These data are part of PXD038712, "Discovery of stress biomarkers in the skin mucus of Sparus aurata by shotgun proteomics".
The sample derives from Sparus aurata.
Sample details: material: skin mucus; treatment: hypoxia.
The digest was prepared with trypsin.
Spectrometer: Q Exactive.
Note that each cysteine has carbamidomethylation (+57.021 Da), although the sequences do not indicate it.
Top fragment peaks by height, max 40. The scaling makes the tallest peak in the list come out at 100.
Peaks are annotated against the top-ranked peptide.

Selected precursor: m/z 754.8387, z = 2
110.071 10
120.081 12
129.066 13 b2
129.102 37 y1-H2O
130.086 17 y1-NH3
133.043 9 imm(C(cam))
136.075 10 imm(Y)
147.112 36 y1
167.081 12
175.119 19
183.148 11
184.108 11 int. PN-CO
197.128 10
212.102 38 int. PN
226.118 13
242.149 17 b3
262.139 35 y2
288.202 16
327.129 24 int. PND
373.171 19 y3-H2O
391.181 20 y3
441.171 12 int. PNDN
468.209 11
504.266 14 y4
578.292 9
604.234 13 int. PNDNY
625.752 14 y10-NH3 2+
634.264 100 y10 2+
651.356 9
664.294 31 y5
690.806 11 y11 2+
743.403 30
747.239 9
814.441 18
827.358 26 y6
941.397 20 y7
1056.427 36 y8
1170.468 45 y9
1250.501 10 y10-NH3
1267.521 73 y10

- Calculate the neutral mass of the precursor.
  1507.663 Da, found by subtracting 1.00728 from the m/z and multiplying the difference by 2.

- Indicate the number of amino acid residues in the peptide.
  It has 13 residues.

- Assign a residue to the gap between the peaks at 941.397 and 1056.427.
  The spacing comes out at 115.030. That corresponds to aspartate (D), residue mass 115.027.

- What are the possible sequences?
  GALPNDNYCIEDK
Confidence in the match: 0.99

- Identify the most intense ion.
  For m/z 634.264, the assignment is y10 2+: the last 10 residues (PNDNYCIEDK), charge 2+.

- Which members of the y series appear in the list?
  y1, y2, y3, y4, y5, y6, y7, y8, y9, y10 and y11.

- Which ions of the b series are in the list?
  b2 and b3.